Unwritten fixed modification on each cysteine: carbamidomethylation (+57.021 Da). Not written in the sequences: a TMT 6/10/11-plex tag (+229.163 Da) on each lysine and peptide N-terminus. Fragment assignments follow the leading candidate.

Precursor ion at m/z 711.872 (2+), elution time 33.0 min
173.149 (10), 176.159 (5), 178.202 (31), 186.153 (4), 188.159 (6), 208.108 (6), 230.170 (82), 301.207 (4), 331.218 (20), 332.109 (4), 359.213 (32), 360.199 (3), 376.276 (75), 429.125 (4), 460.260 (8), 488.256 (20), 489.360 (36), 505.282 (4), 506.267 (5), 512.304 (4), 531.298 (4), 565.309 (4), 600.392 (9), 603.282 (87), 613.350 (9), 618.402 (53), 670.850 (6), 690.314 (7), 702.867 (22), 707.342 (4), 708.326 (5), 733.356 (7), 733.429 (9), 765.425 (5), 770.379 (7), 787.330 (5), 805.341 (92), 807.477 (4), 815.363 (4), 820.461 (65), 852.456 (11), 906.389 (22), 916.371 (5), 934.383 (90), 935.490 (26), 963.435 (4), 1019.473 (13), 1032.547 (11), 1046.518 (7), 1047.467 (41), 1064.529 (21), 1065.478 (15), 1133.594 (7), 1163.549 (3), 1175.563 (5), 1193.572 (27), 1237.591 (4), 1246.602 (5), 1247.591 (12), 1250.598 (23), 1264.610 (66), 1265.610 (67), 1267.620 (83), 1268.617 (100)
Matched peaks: [(376.276, "y1"), (489.360, "y2"), (618.402, "y3"), (733.429, "y4"), (820.461, "y5"), (935.490, "y6"), (1064.529, "y7"), (359.213, "b1"), (488.256, "b2"), (603.282, "b3"), (690.314, "b4"), (805.341, "b5"), (934.383, "b6"), (1047.467, "b7"), (600.392, "y3-18"), (1046.518, "y7-18"), (787.330, "b5-18"), (916.371, "b6-18"), (331.218, "a1"), (460.260, "a2"), (906.389, "a6"), (1019.473, "a7"), (702.867, "prec-18^2"), (332.109, "internal EDS"), (230.170, "cleaved tag")]
Match: EEDSDEIK
P(correct): 0.99
Modified residues: only the fixed ones
Elemental formula: C54[13C]8H101N11[15N]2O24
Bond coverage: 7 of 7
Taxon: Mus musculus
Residues the ladder does not order: none

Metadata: The sample under study is from Mus musculus. Protease used: trypsin. Note that the data were acquired on Orbitrap Fusion Lumos with HCD fragmentation.